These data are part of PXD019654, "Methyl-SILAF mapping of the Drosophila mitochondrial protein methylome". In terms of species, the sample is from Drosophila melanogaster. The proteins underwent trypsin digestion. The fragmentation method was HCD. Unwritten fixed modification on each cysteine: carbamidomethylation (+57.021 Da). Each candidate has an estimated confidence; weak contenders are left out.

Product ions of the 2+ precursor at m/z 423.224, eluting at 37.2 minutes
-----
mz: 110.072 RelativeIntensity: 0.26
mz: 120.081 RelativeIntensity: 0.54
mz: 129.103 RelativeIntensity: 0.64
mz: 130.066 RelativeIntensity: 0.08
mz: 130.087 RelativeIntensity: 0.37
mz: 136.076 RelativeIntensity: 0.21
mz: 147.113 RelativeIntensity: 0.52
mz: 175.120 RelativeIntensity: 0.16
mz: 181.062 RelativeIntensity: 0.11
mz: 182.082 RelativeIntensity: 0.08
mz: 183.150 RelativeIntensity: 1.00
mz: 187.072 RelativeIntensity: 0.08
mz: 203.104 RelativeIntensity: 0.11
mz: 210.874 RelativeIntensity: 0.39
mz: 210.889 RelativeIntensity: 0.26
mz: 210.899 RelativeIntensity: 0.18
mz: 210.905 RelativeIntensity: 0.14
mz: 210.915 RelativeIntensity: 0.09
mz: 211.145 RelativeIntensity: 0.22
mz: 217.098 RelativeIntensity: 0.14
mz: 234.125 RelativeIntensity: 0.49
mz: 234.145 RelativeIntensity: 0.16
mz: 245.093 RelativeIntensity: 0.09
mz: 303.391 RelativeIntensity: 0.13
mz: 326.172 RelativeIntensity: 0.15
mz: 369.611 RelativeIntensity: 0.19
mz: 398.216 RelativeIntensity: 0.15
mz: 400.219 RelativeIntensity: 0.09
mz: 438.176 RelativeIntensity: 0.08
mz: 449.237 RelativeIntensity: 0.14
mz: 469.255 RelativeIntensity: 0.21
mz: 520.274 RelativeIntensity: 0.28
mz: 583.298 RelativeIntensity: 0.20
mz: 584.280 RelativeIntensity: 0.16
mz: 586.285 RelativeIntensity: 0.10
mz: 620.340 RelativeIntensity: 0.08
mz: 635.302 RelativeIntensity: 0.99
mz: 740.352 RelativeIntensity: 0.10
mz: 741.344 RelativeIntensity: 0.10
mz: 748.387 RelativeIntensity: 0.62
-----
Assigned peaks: y1 (147.113); y2 (234.145); y4 (449.237); y5 (520.274); y6 (635.302); y7 (748.387); b2 (211.145); b3 (326.172); y1-H2O (129.103); y1-NH3 (130.087); a2 (183.150); internal DA (187.072)
Shortlist:
  PLDASQSK, very strong
Modified residues: none
Matched intensity: 51%
Bond coverage: 6 of 7
Residues the ladder does not order: S5-Q6